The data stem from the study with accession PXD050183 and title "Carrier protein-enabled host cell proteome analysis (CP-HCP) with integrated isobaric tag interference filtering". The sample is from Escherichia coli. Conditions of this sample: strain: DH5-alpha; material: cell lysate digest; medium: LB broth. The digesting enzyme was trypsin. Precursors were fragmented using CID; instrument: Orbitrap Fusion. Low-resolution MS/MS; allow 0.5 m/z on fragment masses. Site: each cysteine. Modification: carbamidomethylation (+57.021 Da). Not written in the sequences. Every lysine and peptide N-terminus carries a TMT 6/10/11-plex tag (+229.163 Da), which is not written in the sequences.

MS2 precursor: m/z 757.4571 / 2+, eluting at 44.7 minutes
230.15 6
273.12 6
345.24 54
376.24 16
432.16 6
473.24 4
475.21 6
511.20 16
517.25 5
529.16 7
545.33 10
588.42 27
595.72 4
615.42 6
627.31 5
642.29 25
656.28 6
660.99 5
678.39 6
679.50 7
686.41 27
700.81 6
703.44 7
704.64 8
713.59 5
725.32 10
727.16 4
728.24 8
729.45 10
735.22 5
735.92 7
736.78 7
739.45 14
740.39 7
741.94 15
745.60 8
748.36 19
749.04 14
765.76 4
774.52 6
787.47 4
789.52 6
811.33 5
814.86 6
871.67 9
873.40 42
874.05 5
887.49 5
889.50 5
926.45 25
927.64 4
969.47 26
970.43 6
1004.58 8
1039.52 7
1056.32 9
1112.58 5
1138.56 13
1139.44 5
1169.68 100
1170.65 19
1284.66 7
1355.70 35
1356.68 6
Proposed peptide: N(deam)GPQLADLVK, probability 0.98
Mods: deamidation on N1
Formula: C62[13C]8H118N14[15N]2O20
Calculated monoisotopic mass: 1512.8917 Da
Error: +5.2 ppm
Matched intensity: 46%
From protein: Glutamate--tRNA ligase (gltX, Q8XBN2)
Residues: 336-345
Organism: Escherichia coli
Observed mass: 1512.900 Da
Stretches of unproven order: P3-Q4
Peak assignments: 376.24 (y1); 475.21 (y2); 588.42 (y3); 703.44 (y4); 774.52 (y5); 887.49 (y6); 1112.58 (y8); 1169.68 (y9); 345.24 (b1); 627.31 (b4); 740.39 (b5); 811.33 (b6); 926.45 (b7); 1039.52 (b8); 1138.56 (b9); 686.41 (y4-NH3); 748.36 (parent-H2O²⁺); 927.64 (b7+i); 1139.44 (b9+i); 1170.65 (y9+i)